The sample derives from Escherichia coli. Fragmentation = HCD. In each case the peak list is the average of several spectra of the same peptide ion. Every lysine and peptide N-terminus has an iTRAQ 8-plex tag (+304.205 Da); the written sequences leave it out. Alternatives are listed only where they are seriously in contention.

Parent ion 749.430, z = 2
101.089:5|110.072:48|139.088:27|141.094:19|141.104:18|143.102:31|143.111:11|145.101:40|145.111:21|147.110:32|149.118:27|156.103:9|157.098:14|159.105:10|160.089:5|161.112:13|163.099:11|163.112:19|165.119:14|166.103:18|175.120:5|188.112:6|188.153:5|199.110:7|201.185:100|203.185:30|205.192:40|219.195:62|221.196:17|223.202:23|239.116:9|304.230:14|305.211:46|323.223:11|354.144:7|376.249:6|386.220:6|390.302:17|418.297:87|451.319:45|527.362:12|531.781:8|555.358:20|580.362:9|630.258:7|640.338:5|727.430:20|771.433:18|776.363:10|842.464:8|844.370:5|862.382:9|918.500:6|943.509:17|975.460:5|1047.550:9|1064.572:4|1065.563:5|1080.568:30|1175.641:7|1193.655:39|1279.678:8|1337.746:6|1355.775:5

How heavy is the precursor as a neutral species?
1496.845 Da, which is the difference m/z − 1.00728 multiplied by 2.

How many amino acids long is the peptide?
The peptide is 7 residues long.

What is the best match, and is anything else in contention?
1) IHTDFEK [very strong, 99%]

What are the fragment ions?
418.297 b_1, 110.072 imm. H, 305.211 tag ion, 451.319 y_1, 1080.568 y_6, 727.430 y_3, 555.358 b_2, 771.433 b_4, 390.302 a_1, 943.509 y_5, 527.362 a_2, 1047.550 b_6, 580.362 y_2, 842.464 y_4, 531.781 y_6-H2O^2, 354.144 internal HTD, 386.220 b_4^2, 918.500 b_5